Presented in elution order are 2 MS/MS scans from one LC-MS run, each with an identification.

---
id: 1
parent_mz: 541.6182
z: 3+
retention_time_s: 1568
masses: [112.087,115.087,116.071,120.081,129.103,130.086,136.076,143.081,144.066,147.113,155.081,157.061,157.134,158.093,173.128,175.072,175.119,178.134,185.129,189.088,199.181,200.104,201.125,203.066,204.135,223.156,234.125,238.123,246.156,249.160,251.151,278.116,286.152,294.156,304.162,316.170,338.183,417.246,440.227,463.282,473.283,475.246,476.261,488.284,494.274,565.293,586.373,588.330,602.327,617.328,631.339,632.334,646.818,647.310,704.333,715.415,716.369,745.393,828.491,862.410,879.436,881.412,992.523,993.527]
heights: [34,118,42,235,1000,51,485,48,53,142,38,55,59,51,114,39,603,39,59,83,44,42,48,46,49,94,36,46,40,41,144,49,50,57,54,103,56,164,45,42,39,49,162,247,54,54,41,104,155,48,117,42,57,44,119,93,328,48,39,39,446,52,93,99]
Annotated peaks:
175.119 → y1
304.162 → y2
417.246 → y3
488.284 → y4
602.327 → y5
716.369 → y6
879.436 → y7
992.523 → y8
565.293 → y9++
294.156 → b2
494.274 → b4
631.339 → b5
316.170 → b5++
158.093 → y1-NH3
286.152 → y2-H2O
862.410 → y7-NH3
476.261 → b4-H2O
129.103 → a1
157.134 → internal AL-CO
173.128 → internal TV-CO
185.129 → internal AL
201.125 → internal TV
223.156 → internal HL-CO
251.151 → internal HL
278.116 → internal YN
338.183 → internal HTV
475.246 → internal HTVH
112.087 → imm R-NH3
136.076 → imm Y
993.527 → y8 13C
Ranking:
- [+43.0058]-LHTVHLYNNALER: 99%
Bond coverage: 10 of 12
From protein: Podocan (PODN, Q7Z5L7)
Organism: Homo sapiens

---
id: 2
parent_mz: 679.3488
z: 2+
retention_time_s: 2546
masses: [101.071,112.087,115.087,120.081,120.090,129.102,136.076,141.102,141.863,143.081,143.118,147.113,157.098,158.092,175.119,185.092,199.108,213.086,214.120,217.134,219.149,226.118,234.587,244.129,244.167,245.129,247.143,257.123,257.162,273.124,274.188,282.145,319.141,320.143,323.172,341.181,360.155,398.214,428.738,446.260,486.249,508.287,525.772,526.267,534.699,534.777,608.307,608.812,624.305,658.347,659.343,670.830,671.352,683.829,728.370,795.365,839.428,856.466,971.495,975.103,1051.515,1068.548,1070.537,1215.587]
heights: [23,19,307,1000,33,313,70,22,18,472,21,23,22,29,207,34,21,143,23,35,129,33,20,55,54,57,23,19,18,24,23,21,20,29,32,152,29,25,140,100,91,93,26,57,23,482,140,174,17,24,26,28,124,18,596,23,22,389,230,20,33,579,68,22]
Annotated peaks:
175.119 → y1
274.188 → y2
508.287 → y4
671.352 → y5
728.370 → y6
856.466 → y7
428.738 → y7++
971.495 → y8
486.249 → y8++
1068.548 → y9
534.777 → y9++
608.307 → y10++
143.081 → b1
158.092 → y1-NH3
257.162 → y2-NH3
1051.515 → y9-NH3
525.772 → y9-H2O++
526.267 → y9-NH3++
115.087 → a1
670.830 → precursor-NH3++
185.092 → internal PD-CO
213.086 → internal PD
217.134 → internal FP-CO
219.149 → internal FV-CO
244.129 → internal DK
245.129 → internal FP
247.143 → internal FV
341.181 → internal PDK
360.155 → internal FPD
112.087 → imm R-NH3
120.081 → imm F
136.076 → imm Y
608.812 → y10++ 13C
Ranking:
- [+43.0058]-VFPDKGYSFVR: 99%
Bond coverage: 9 of 10
From protein: Cytotoxic granule associated RNA binding protein TIA1 (TIA1, P31483)
Organism: Homo sapiens

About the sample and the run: Material from Homo sapiens was analysed. The sample: material: lung tissue; clinical group: lung squamous cell carcinoma tumor; method: label-free LC-MS/MS, Q Exactive, basic reversed-phase fractionation; fraction: bRPLC fraction 02. Digestion was done with trypsin. Precursor fragmentation: HCD.